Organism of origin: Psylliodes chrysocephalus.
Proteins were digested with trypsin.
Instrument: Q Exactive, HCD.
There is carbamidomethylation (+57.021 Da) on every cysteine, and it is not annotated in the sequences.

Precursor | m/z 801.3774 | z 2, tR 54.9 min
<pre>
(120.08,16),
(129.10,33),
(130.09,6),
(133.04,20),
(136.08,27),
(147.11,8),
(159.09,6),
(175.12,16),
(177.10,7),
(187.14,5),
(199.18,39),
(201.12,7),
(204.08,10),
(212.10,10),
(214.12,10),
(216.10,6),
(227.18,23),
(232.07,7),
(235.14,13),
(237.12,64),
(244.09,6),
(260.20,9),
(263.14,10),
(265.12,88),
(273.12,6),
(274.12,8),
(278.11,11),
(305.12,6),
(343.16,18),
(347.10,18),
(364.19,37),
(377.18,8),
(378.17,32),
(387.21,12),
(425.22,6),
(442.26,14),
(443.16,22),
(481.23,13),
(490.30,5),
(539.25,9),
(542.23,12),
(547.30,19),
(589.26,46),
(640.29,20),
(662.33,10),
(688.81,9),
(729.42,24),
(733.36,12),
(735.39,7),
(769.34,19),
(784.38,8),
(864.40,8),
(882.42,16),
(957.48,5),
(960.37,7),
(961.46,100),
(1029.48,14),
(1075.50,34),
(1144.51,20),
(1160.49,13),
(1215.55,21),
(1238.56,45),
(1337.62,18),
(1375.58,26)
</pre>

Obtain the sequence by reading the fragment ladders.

With a charge of 2+, the precursor at m/z 801.3774 amounts to 1600.740 Da as a neutral molecule.

Here is the y series, read from the C-terminus and starting from water plus a proton (19.018):
y1 147.11: +128.09 = K
y? 539.25: +392.14 = residues left unassigned
y? 640.29: +101.04 = T
y? 769.34: +129.05 = E
y? 882.42: +113.08 = L/I
y? 1029.48: +147.06 = F
y? 1144.51: +115.03 = D
y? 1215.55: +71.04 = A
y? 1375.58: +160.03 = C(+57.02)
From the last y ion up to MH+: 226.17 = a gap consistent with L/I + L/I

b series read N-terminus first; origin at a proton (1.007):
b2 227.18: +226.17 = a gap consistent with L/I + L/I
b3 387.21: +160.03 = C(+57.02)

Sequence with mass gaps: [226.17 Da]CADFLET[392.14 Da]K. Leu and Ile weigh the same, so both are written L.

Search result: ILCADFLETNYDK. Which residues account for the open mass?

226.17 = IL (calculated 226.168)
392.14 = NYD (calculated 392.133)
Its calculated mass is 1600.744 Da, and the precursor gives 1600.740.

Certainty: confident, 99%
Assigned peaks:
120.08: imm. F
129.10: y1-H2O
130.09: y1-NH3
133.04: imm. C(cam)
136.08: imm. Y
147.11: y1
199.18: a2
227.18: b2
347.10: int CAD
387.21: b3
539.25: y4
640.29: y5
769.34: y6
864.40: y7-H2O
882.42: y7
1029.48: y8
1144.51: y9
1215.55: y10
1375.58: y11
Another precursor seems to contribute: TYVYNPMADSWVR [z=2] - y1 175.12, b2 265.12, b3 364.19, y4 547.30, y5 662.33, y6 733.36, y8 961.46, y9 1075.50, y10 1238.56, y11 1337.62